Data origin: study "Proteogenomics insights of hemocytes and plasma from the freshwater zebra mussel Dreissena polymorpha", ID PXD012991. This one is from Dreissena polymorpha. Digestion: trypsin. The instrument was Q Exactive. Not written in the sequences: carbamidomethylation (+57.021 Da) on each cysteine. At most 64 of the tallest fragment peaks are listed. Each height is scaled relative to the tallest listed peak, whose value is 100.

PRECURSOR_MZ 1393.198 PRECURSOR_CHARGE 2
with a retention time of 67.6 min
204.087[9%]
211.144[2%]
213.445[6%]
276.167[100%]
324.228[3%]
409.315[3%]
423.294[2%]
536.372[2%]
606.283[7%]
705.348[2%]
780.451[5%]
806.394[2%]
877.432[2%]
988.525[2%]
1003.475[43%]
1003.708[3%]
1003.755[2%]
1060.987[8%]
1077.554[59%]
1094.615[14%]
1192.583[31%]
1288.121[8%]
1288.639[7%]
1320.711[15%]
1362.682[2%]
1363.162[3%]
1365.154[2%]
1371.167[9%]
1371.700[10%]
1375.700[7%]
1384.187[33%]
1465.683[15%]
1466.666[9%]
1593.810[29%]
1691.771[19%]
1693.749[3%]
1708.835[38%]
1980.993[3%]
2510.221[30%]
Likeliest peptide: LPLLVEDASRPEGTDDSLATVSQDTR
Probability correct: 98%
Other possibilities: none in contention
Modified residues: none
Formula: C116H193N33O46
Explained intensity: 85%
Organism: Dreissena polymorpha
Precursor neutral mass: 2784.381 Da
Peak annotations: 211.144 [b2], 276.167 [y2], 324.228 [b3], 423.294 [internal PLLV], 606.283 [y5], 705.348 [y6], 780.451 [b7], 806.394 [y7], 877.432 [y8], 1003.475 [y19(2+)], 1060.987 [y20(2+)], 1077.554 [y10], 1094.615 [b10], 1192.583 [y11], 1288.121 [y24(2+)], 1320.711 [b12], 1384.187 [precursor-H2O(2+)], 1465.683 [y14], 1593.810 [b15], 1691.771 [y16], 1708.835 [b16], 2510.221 [b24]